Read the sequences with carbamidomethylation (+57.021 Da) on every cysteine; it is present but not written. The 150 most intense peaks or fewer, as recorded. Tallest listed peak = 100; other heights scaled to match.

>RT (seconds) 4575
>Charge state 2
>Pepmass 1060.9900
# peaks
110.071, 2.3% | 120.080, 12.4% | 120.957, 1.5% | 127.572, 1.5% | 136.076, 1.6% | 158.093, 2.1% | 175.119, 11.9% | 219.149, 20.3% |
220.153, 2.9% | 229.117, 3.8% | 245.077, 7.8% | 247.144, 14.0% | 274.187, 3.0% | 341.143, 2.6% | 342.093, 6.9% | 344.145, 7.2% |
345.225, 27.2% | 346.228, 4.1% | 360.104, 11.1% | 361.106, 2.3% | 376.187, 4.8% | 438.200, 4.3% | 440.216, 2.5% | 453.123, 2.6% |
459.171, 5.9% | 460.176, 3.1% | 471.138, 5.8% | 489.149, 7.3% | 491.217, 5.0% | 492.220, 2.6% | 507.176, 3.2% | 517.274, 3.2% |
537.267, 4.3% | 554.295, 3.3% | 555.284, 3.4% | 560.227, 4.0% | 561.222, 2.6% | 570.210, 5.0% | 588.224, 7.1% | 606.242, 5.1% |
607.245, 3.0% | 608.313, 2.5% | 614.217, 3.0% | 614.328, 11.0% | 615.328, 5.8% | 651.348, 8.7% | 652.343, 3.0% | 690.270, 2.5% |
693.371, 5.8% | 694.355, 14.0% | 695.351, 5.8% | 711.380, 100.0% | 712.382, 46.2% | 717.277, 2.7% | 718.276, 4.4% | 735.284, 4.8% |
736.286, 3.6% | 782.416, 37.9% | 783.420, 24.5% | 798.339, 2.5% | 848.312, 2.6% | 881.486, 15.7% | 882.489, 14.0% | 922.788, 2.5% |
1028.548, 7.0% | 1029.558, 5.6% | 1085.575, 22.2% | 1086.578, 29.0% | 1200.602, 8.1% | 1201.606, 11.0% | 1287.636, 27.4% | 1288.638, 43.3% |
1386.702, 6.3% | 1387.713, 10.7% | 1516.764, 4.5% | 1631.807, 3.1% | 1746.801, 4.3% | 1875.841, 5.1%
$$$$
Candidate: FVEDDEVSDGFVAPPGDAVR
Estimated confidence: firm
Competing matches: none
Modified residues: none
Molecular formula: C93H137N23O34
Theoretical neutral mass: 2119.9698 Da
Bonds covered: 17 of 19
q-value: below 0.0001
Protein match: Cytochrome c, putative (TGME49_229420, A0A125YS54)
Position in protein: 18-37
Protein's organism: Toxoplasma gondii
Peaks accounted for:
120.08,Imm-F
158.09,y1-NH3
175.12,y1
219.15,a2
220.15,a2 isotope
229.12,VE internal
245.08,ED internal
247.14,b2
274.19,y2
342.09,EDD-H2O internal
344.15,VED internal
345.23,y3
346.23,y3 isotope
360.10,EDD internal
361.11,EDD internal isotope
376.19,b3
438.20,PPGDA internal
440.22,PGDAV internal
459.17,VEDD internal
460.18,VEDD internal isotope
489.15,EDDE internal
491.22,b4
492.22,b4 isotope
517.27,y5
537.27,PPGDAV internal
606.24,b5
607.25,b5 isotope
614.33,y6
615.33,y6 isotope
693.37,y7-H2O
694.36,y7-NH3
711.38,y7
712.38,y7 isotope
717.28,b6-H2O
735.28,b6
736.29,b6 isotope
782.42,y8
783.42,y8 isotope
881.49,y9
882.49,y9 isotope
1028.55,y10
1029.56,y10 isotope
1085.58,y11
1086.58,y11 isotope
1200.60,y12
1201.61,y12 isotope
1287.64,y13
1288.64,y13 isotope
1386.70,y14

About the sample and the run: organism=Toxoplasma gondii ME49. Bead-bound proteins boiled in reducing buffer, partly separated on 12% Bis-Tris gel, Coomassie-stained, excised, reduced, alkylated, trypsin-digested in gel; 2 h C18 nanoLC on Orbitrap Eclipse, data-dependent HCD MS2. Proteolysis was carried out with trypsin. Note that the instrument was Orbitrap Eclipse.